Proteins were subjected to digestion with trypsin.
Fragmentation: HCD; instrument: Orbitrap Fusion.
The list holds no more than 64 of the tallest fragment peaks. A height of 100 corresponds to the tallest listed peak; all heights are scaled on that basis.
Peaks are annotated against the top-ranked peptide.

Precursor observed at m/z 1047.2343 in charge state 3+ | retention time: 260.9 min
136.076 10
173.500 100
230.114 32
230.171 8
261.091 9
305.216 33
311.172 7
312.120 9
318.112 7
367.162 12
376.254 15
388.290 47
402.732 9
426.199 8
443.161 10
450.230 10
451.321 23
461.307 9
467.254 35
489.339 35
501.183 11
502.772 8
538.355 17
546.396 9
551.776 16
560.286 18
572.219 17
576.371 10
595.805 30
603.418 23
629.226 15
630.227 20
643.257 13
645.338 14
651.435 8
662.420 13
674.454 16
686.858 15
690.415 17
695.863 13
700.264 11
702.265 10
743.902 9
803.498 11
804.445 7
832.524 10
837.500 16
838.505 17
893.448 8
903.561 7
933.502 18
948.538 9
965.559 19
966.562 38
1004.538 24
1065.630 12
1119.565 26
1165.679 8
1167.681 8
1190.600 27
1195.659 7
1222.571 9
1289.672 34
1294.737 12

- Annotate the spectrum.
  [(230.114, "y2 +PN"), (662.420, "y3 +K(tmtpro)"), (832.524, "y5 +GL"), (903.561, "y6 +A"), (1195.659, "y8 +YE"), (1294.737, "y9 +V"), (376.254, "b1 +(tmtpro)-A"), (489.339, "b2 +I"), (576.371, "b3 +S"), (690.415, "b4 +N"), (933.502, "b6 +NE"), (1004.538, "b7 +A"), (1119.565, "b8 +D"), (1190.600, "b9 +A"), (1289.672, "b10 +V"), (603.418, "internal GLK(tmtpro)"), (674.454, "internal AGLK(tmtpro)"), (136.076, "imm(Y)"), (305.216, "whole tag")]

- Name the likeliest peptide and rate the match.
  - (tmtpro)-AISNNEADAVTLDGGLVYEAGLK(tmtpro)PN | 99%

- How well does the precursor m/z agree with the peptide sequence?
  Error in ppm: +3.7 (calculated m/z 1047.2304).